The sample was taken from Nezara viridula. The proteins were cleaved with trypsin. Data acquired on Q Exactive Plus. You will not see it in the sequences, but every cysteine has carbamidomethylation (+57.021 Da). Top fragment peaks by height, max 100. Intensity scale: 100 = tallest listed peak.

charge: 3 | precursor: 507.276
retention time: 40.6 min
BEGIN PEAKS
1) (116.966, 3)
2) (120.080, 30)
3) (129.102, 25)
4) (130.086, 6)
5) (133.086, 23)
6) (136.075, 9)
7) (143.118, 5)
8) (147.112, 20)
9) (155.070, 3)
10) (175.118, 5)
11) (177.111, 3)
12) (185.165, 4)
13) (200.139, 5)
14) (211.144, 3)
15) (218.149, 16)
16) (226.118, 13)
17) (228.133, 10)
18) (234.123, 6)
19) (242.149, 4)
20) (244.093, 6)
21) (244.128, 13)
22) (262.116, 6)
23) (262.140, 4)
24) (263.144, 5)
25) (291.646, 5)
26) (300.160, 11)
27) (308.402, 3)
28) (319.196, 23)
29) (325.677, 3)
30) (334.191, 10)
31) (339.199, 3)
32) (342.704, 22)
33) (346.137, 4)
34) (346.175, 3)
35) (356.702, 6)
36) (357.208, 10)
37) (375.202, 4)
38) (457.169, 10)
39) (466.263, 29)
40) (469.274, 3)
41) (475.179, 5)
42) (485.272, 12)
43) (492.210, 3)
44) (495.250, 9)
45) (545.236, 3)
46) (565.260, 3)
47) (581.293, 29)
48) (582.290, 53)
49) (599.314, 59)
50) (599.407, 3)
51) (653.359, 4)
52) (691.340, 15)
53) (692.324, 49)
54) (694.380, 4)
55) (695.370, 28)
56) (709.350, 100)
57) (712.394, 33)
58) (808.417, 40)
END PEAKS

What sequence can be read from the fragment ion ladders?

Precursor (3+) at m/z 507.276: neutral mass 1518.806 Da.

y-ion ladder, read starting at the C-terminus, from H2O plus a proton (19.018):
y1 147.112: +128.094 = K
y2 218.149: +71.037 = A
y3 319.196: +101.047 = T
y4 466.263: +147.067 = F
y5 581.293: +115.030 = D
y6 709.350: +128.057 = Q
y7 808.417: +99.067 = V
Difference between MH+ and the last y ion: 711.40 = an unassigned stretch

b-ion ladder, read starting at the N-terminus, from a single proton (1.007):
b2 244.128: +243.121 = a gap that fits D + K, or G + W, or R + S (order open)
b3 357.208: +113.080 = L/I
b4 485.272: +128.064 = Q
b5 599.314: +114.042 = N
b6 712.394: +113.080 = L/I

Reading, N- to C-terminus: [243.121]LQNLVQDFTAK (unresolved stretches are given as masses). Any L could be I.

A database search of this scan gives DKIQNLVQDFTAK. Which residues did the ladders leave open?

DK weighs 243.122, for the gap of 243.121.
Total: 1518.804 Da calculated, 1518.806 Da from the precursor.

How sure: very strong
Labelled peaks: 120.080 (imm F), 129.102 (y1-H2O), 130.086 (y1-NH3), 147.112 (y1), 200.139 (y2-H2O), 218.149 (y2), 226.118 (b2-H2O), 228.133 (int NL), 242.149 (int IQ), 244.093 (int QD), 244.128 (b2), 291.646 (b5-NH3++), 300.160 (b5++), 319.196 (y3), 339.199 (b3-H2O), 346.175 (y6-H2O++), 356.702 (b6++), 357.208 (b3), 466.263 (y4), 469.274 (int IQNL), 485.272 (b4), 492.210 (int QDFT), 581.293 (y5), 582.290 (b5-NH3), 599.314 (b5), 691.340 (y6-H2O), 692.324 (y6-NH3), 694.380 (b6-H2O), 695.370 (b6-NH3), 709.350 (y6), 712.394 (b6), 808.417 (y7)